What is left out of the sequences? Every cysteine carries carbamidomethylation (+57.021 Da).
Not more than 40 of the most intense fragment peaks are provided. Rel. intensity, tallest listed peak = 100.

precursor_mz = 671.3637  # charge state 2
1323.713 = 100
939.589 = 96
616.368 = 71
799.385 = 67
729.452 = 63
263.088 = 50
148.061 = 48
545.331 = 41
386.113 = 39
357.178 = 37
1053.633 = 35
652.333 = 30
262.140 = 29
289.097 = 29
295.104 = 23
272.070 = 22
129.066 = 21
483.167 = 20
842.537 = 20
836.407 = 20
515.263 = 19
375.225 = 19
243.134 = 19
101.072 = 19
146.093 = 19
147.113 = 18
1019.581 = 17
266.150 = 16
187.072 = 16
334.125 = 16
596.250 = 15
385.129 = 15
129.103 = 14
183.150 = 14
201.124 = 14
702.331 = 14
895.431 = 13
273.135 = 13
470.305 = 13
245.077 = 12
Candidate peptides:
  QCNPLLAGLLDK [secure]
Modifications: only the fixed ones
Error: +0.5 ppm
Explained intensity: 52%
Bond coverage: 9 of 11
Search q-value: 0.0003
Interpreted peaks:
a1 101.07
int(AG) 129.07
y1-H2O 129.10
y1 147.11
y2 262.14
b2-NH3 272.07
b2 289.10
y3 375.23
b3-H2O 385.13
b3-NH3 386.11
b4-NH3 483.17
y5 545.33
b5-NH3 596.25
y6 616.37
y7 729.45
b8-H2O 836.41
y8 842.54
y9 939.59
y10 1053.63

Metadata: The specimen is from Enterobacter cloacae. Recorded for this sample: strain: ATCC 23355; material: cell lysate; extract: streptavidin enrichment of click-labelled proteins. Digestion was done with trypsin. Mass spectrometer used: Q Exactive Plus. The peak lists were processed by MaxQuant, which moves fragments of known charge to their 1+ m/z.